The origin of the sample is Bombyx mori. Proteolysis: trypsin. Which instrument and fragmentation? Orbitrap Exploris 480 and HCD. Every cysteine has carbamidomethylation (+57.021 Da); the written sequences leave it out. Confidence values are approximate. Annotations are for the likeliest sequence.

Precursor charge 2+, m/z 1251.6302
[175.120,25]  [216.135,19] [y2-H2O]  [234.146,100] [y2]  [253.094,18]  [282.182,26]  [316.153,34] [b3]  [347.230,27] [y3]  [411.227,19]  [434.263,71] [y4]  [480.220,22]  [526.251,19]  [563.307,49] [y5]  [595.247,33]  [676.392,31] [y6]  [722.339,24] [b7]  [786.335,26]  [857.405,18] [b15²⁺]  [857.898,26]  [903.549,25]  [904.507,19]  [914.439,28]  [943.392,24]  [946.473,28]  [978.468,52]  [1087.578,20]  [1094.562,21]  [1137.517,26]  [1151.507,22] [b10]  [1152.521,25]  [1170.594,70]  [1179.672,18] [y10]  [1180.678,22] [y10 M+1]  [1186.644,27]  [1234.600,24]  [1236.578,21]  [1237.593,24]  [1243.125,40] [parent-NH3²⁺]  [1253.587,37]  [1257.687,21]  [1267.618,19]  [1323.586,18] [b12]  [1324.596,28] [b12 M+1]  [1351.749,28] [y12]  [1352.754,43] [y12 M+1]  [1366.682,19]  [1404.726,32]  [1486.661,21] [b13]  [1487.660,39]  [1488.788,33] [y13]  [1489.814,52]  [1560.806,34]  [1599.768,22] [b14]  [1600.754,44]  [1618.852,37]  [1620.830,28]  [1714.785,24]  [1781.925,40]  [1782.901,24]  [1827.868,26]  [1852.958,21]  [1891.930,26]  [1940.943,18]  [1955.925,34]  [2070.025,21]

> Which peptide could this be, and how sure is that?
LSDFSTAYEHTAYINLLESISK
Estimated probability: 0.99
Probably co-isolated: DNIHDFSNPLIVAYYDVDYTK, charge 2, m/z 1251.60; its peaks: 411.23 -> y3 | 480.22 -> b4 | 526.25 -> y4 | 595.25 -> b5 | 943.39 -> b8 | 1137.52 -> y9 | 1236.58 -> y10